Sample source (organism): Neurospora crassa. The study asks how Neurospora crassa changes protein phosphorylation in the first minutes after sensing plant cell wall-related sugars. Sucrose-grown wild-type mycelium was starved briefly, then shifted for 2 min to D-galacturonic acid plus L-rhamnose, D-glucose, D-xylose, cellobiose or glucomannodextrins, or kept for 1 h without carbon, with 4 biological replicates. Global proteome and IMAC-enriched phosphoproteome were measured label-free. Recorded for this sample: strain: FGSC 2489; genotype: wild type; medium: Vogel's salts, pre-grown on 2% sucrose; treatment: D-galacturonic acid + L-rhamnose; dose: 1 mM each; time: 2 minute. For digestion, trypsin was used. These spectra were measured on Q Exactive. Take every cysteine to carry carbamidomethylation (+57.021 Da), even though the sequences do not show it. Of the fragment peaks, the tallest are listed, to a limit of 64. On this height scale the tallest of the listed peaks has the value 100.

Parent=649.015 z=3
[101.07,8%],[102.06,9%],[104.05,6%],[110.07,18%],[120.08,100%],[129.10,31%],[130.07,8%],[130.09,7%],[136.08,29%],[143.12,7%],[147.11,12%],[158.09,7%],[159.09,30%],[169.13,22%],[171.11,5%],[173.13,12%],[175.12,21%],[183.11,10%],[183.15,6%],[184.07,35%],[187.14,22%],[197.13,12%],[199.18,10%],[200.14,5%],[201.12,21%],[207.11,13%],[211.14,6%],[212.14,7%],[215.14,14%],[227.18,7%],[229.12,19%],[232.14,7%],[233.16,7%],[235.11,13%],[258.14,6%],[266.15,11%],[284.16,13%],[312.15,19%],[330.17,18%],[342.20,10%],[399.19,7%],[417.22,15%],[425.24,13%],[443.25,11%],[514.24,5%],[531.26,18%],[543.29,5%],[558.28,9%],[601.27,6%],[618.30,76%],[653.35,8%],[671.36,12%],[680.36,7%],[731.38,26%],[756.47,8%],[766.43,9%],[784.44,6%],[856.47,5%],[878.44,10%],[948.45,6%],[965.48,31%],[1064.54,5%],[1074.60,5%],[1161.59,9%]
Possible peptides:
- LDTLLDLPVSFLSNGQGR, high
PTMs: none; Chemical formula: C86H141N23O28; Theoretical neutral mass: 1944.0316 Da; Bond coverage: 14 of 17; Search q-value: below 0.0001; Protein match: ABC transporter (NCU05226, Q7S8I2); Neutral mass: 1944.023 Da
Peak labels: Imm-Q (101.07) | Imm-F (120.08) | y1-17 (158.09) | int. PV-28 (169.13) | y1 (175.12) | int. LP-28 (183.15) | int. TL-28 (187.14) | int. PV (197.13) | int. LL-28 (199.18) | a2 (201.12) | int. SF-28 (207.11) | int. LP (211.14) | int. TL (215.14) | int. LL (227.18) | b2 (229.12) | y2 (232.14) | int. SF (235.11) | int. PVS-18 (266.15) | int. PVS (284.16) | b3-18 (312.15) | b3 (330.17) | int. LLD (342.20) | y4 (417.22) | b4-18 (425.24) | b4 (443.25) | y5-17 (514.24) | y5 (531.26) | y6-17 (601.27) | y6 (618.30) | b6-18 (653.35) | b6 (671.36) | y7 (731.38) | b7-18 (766.43) | b7 (784.44) | y8 (878.44) | y9-17 (948.45) | y9 (965.48) | y10 (1064.54) | y11 (1161.59)